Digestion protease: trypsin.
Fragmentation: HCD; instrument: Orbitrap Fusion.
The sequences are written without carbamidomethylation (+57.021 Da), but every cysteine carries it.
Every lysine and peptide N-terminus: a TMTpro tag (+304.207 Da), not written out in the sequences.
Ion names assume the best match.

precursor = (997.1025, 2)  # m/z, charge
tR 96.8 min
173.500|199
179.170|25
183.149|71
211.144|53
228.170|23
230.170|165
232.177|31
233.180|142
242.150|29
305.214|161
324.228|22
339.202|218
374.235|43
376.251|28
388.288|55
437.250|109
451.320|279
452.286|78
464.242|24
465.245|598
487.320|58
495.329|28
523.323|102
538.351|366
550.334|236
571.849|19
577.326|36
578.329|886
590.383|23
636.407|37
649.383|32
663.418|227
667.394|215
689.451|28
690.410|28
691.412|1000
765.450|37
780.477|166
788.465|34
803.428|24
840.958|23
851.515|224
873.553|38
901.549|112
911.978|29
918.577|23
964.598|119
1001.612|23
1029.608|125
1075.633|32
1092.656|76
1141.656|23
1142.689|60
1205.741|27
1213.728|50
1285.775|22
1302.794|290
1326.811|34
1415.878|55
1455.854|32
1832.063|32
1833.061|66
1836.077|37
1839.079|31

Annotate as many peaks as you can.
LP-CO internal	183.149
LP internal	211.144
LQ internal	242.150
intact tag	305.214
LLP internal	324.228
PLQ internal	339.202
a1	437.250
y1	451.320
LPLQ internal	452.286
b1	465.245
PLQLA internal	523.323
y2	538.351
a2	550.334
b2	578.329
PLQLAL internal	636.407
y3-H2O	649.383
a3	663.418
y3	667.394
b3	691.412
y4	780.477
b4	788.465
y5	851.515
a5	873.553
b5	901.549
y6	964.598
a6	1001.612
b6	1029.608
y7-NH3	1075.633
y7	1092.656
b7	1142.689
y8	1205.741
b8	1213.728
y9-NH3	1285.775
y9	1302.794
b9	1326.811
y10	1415.878
b10	1455.854

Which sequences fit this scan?
CLLPLQLALESK [very high]

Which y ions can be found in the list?
y1, y2, y3, y4, y5, y6, y7, y8, y9 and y10.

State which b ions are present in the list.
b1, b2, b3, b4, b5, b6, b7, b8, b9 and b10.